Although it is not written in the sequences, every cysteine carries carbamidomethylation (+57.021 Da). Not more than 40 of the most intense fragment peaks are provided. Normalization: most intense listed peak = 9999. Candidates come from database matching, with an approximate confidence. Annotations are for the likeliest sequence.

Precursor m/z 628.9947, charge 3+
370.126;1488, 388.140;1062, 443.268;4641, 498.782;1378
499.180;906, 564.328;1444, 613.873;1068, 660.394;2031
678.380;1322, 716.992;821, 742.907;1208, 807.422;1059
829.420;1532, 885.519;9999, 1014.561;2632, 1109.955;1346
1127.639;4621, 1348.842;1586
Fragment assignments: y6 (660.394); y8 (885.519); y8++ (443.268); y9 (1014.561); y10 (1127.639); y10++ (564.328); y12++ (678.380); y13++ (742.907); y14++ (807.422); y9-H2O++ (498.782)
Best match: AAEEEEVIEPQAKVTNK - 90%
Modified residues: none; Elemental formula: C80H133N21O31; Calculated mass: 1883.9476 Da; Precursor mass error: +7.8 ppm; Matched intensity: 76%; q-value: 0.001; Precursor neutral mass: 1883.962 Da

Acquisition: The sample was taken from Arabidopsis thaliana. The study asks how loss of ABC1 atypical kinases changes the protein composition of chloroplast plastoglobules and thylakoids in Arabidopsis. Wild type and null mutants abc1k1, abc1k3 and abc1k6 were grown on soil, and plastoglobule and thylakoid proteins were separated on two gels (biological replicates). Each lane was cut into gel slices and analysed by label-free LC-MS/MS. Proteolysis: trypsin. Instrument: Q Exactive.